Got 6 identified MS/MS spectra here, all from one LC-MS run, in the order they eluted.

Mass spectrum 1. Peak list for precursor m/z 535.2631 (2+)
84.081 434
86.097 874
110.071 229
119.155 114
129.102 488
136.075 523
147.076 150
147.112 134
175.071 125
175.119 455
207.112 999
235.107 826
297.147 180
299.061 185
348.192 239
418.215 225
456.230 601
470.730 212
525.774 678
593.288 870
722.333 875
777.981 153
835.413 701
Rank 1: AYLEHSGHR
Chance of being right: 0.99
Error: +1.5 ppm
Precursor neutral mass: 1068.512 Da
Order not shown by the fragments: A1-Y2, S6-H8
Identified fragments: 175.12 y1; 456.23 y4; 593.29 y5; 297.15 y5 2+; 722.33 y6; 835.41 y7; 418.22 y7 2+; 235.11 b2; 348.19 b3; 207.11 a2; 86.10 imm L/I; 110.07 imm H; 136.08 imm Y

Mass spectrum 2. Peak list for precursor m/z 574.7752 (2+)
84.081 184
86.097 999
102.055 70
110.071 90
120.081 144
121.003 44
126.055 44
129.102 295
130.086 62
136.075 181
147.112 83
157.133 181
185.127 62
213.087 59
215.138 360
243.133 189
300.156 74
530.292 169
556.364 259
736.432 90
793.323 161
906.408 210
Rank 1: LELC[Methylthio]NPAGSAK
Chance of being right: 0.90
Error: -0.6 ppm
Precursor neutral mass: 1147.536 Da
Order not shown by the fragments: L1-E2, C4-N5, P6-A10
Identified fragments: 147.11 y1; 530.29 y6; 793.32 y8; 906.41 y9; 243.13 b2; 129.10 y1-H2O; 130.09 y1-NH3; 215.14 a2; 84.08 imm K-NH3; 86.10 imm L/I; 102.06 imm E

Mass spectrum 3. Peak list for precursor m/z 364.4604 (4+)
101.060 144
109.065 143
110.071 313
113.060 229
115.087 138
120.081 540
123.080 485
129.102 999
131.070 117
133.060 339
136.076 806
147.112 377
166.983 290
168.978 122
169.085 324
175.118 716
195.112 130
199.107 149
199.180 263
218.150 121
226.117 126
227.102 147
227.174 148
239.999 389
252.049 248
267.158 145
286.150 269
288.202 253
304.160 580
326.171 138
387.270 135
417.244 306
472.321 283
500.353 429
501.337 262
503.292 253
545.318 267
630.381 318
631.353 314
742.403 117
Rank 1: DDKLLKPLDLER
Chance of being right: 0.90
Error: -1.1 ppm
Precursor neutral mass: 1453.812 Da
Order not shown by the fragments: D1-K6, P7-D9
Identified fragments: 175.12 y1; 304.16 y2; 417.24 y3; 742.40 y6; 286.15 y2-H2O

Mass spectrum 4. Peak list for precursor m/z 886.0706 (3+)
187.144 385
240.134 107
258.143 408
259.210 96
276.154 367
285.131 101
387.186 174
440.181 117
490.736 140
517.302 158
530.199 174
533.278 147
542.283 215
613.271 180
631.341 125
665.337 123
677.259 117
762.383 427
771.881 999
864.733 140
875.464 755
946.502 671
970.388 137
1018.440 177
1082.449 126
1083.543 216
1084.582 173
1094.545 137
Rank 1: GSTM[Oxidation]HFEYISDSTTHALMNLQEK
Chance of being right: 0.90
Error: -1.7 ppm
Precursor neutral mass: 2655.190 Da
Order not shown by the fragments: G1-H5, E7-I9, S10-T14, L20-Q21, E22-K23
Identified fragments: 276.15 y2; 517.30 y4; 631.34 y5; 762.38 y6; 875.46 y7; 946.50 y8; 1083.54 y9; 542.28 y9 2+; 530.20 b5; 677.26 b6; 1082.45 b9; 258.14 y2-H2O; 387.19 y3-NH3; 533.28 y9-H2O 2+; 613.27 b6-CH4SO; 864.73 precursor-CH4SO 3+; 440.18 internal FEY

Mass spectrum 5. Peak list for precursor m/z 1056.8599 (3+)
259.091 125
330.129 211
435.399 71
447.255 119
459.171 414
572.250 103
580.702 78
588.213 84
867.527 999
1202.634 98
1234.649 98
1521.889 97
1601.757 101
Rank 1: AEEEIEPM[Oxidation]TQQETDGLKQDIPPLLAQTK
Chance of being right: 0.90
Error: +1.1 ppm
Precursor neutral mass: 3167.558 Da
Order not shown by the fragments: A1-E3, E6-D14, G15-I20, P21-L24, A25-K28
Identified fragments: 447.26 y4; 867.53 y8; 1521.89 y14; 330.13 b3; 459.17 b4; 572.25 b5; 259.09 internal EE

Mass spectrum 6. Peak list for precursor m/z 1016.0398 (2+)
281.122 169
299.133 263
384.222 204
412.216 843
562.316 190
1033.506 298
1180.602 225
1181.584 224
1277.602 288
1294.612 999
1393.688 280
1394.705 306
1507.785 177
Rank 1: LLPSNLVNFENDINSLTK
Chance of being right: 0.90
Error: -1.7 ppm
Precursor neutral mass: 2030.065 Da
Order not shown by the fragments: L1-L6, N8-F9, E10-I13, N14-K18
Identified fragments: 562.32 y5; 1033.51 y9; 1294.61 y11; 1393.69 y12; 1277.60 y11-NH3; 281.12 internal PSN-H2O; 299.13 internal PSN; 412.22 internal LPSN

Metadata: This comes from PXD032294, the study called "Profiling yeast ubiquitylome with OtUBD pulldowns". The sample was prepared from Saccharomyces cerevisiae. Recorded for this sample: material: whole cell lysate, affinity pulldown eluate; medium: YPD; time: mid-exponential phase. Digestion of the proteins employed trypsin. Analysis was carried out on Q Exactive.